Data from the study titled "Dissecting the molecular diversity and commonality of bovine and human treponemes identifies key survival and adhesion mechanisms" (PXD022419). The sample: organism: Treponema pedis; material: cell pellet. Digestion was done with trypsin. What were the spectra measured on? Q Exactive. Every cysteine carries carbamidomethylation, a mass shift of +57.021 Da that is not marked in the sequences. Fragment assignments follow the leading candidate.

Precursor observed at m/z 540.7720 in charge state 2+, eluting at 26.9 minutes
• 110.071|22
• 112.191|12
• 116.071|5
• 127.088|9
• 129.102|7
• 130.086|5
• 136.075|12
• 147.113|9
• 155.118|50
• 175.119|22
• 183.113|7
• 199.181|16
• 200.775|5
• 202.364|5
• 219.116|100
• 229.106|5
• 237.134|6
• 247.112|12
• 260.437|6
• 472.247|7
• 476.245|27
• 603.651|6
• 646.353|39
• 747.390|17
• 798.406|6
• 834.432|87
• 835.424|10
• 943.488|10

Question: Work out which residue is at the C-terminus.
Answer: Arginine, written R.

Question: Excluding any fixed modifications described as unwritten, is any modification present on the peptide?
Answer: Yes, this peptide has oxidation on M1.

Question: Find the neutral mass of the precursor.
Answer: By the relation M = (m/z − 1.00728) × 2, M is 1079.529 Da.

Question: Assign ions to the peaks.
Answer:
  175.119 y1 +R
  476.245 y4 +TAE
  646.353 y6 +GI
  834.432 y8 +ST
  247.112 b2 +M[Oxidation]V
  183.113 b2-CH4SO
  219.116 a2

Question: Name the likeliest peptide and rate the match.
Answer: {"M[Oxidation]VSTGITAER": "very strong, 99%"}

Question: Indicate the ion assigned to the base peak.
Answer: m/z 219.116 is identified as a2, representing the first 2 residues (MV), charge 1+, minus CO.